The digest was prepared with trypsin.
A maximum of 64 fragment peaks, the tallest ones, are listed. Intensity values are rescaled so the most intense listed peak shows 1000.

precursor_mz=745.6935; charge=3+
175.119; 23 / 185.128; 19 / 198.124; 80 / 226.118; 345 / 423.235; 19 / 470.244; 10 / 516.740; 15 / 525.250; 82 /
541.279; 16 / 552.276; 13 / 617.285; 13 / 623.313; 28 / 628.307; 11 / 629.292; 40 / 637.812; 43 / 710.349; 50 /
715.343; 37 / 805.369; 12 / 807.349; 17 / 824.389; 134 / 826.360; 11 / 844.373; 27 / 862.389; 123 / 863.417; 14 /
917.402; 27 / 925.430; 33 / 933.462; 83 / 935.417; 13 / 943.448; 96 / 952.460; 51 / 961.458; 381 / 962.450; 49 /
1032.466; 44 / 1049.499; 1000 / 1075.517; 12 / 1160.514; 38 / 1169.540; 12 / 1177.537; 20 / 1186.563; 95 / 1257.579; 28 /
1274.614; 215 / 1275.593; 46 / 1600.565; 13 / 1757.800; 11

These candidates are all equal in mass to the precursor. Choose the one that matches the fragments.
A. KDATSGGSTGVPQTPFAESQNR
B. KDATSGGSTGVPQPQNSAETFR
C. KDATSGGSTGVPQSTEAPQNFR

Answer: B
Tally of matched b and y ions: 11 for A, 15 for B and 12 for C.

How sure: high, 99%
Peak identities:
ion	m/z
y1	175.12
y3	423.24
y4	552.28
y5	623.31
y6	710.35
y7	824.39
y9	1049.50
y9 2+	525.25
y11	1274.61
y11 2+	637.81
b7	617.29
b9	805.37
b10	862.39
b11	961.46
b13	1186.56
y8-NH3	935.42
y9-NH3	1032.47
y9-NH3 2+	516.74
y11-NH3	1257.58
y11-NH3 2+	629.29
b2-H2O	226.12
b10-H2O	844.37
b11-H2O	943.45
b13-NH3	1169.54
a11	933.46